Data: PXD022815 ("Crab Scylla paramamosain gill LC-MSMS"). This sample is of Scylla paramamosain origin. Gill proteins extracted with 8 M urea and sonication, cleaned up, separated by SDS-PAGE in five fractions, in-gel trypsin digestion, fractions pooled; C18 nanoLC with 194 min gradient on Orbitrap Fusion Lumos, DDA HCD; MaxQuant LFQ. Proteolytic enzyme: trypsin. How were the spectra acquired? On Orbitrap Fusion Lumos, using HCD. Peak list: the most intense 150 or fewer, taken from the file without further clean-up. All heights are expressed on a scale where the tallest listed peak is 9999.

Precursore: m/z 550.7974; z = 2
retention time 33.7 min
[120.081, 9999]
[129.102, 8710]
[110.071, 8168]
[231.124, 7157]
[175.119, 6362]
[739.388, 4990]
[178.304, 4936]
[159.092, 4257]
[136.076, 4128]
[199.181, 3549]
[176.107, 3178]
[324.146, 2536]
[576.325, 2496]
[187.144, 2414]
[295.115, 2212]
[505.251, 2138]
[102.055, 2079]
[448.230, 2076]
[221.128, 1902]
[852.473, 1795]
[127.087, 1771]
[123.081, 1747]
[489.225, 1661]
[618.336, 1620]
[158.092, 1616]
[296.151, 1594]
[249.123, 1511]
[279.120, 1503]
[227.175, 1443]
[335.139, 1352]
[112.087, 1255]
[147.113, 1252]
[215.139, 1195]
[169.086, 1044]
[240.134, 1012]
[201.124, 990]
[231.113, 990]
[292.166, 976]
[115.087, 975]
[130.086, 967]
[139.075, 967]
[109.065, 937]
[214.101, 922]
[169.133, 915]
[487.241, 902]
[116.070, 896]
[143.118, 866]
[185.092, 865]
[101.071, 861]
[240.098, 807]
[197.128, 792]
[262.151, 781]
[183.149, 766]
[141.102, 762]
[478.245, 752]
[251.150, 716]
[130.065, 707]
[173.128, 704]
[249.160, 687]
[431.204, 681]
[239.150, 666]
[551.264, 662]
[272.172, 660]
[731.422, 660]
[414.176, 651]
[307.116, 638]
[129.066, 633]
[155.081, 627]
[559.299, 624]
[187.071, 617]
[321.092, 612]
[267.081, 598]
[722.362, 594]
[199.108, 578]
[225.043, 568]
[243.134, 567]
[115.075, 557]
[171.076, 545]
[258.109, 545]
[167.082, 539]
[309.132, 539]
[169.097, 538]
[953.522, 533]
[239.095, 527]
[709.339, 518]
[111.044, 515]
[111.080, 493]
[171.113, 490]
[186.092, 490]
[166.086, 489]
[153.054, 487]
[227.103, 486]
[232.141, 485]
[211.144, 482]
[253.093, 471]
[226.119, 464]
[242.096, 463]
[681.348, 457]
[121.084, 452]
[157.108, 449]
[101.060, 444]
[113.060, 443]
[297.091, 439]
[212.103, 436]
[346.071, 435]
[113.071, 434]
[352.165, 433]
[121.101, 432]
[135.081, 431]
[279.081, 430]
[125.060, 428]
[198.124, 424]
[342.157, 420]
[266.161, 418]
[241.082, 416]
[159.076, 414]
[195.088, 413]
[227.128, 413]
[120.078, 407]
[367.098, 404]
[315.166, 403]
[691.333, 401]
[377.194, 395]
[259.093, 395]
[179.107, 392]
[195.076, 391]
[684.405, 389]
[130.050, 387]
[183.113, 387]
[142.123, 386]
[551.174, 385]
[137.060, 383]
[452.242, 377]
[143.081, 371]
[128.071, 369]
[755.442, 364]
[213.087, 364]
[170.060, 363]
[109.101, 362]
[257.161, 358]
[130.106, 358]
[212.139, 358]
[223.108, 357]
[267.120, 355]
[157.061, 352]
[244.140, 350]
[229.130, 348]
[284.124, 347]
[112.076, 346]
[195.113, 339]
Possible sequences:
1) FTIYKWSR (prob. 0.99)
Intensity explained: 29% | Backbone bonds with an ion: 7 of 7 | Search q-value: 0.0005 | From protein: Alpha-2-macroglobulin (a2m, S6DEP8) | Position in protein: 623-630 | Precursor neutral mass: 1099.580 Da | Residues the ladder does not order: none
Fragment matches:
imm F	120.081
y1	175.119
y5	739.388
imm W	159.092
imm Y	136.076
y4	576.325
y3	448.230
a2	221.128
y6	852.473
y1-NH3	158.092
b2	249.123
imm R-NH3	112.087
b2-H2O	231.113
y2	262.151
internal YKW	478.245
y3-NH3	431.204
y4-NH3	559.299
y5-NH3	722.362
y7	953.522
imm F iso1	121.084
y1-H2O	157.108
y2-H2O	244.140